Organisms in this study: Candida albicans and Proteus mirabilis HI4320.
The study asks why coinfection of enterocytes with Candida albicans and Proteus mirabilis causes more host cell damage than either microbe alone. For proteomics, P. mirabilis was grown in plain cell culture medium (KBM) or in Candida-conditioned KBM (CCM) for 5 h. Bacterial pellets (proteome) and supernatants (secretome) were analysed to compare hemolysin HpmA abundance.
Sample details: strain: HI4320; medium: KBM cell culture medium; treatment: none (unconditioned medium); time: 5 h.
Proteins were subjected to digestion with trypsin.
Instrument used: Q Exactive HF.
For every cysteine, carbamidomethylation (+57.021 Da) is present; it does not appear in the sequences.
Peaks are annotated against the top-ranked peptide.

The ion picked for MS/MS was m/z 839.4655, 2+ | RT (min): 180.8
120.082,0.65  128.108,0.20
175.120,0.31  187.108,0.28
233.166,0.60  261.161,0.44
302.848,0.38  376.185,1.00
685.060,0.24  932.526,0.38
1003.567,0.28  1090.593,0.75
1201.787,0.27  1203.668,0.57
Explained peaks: 175.120: y1; 932.526: y8; 1003.567: y9; 1090.593: y10; 1203.668: y11; 261.161: b2; 376.185: b3; 233.166: a2; 120.082: Imm-F
Candidate peptides:
1) LFDVISATMEVLALR (0.99)
Molecular formula: C76H128N18O22S; Monoisotopic mass: 1676.9171 Da; Precursor mass error: -0.4 ppm; Matched intensity: 78%; Cleavages seen: 7 of 14; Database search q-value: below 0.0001; Source protein: Ribosomal RNA large subunit methyltransferase K/L (rlmL, B4EVC6); Residues: 458-472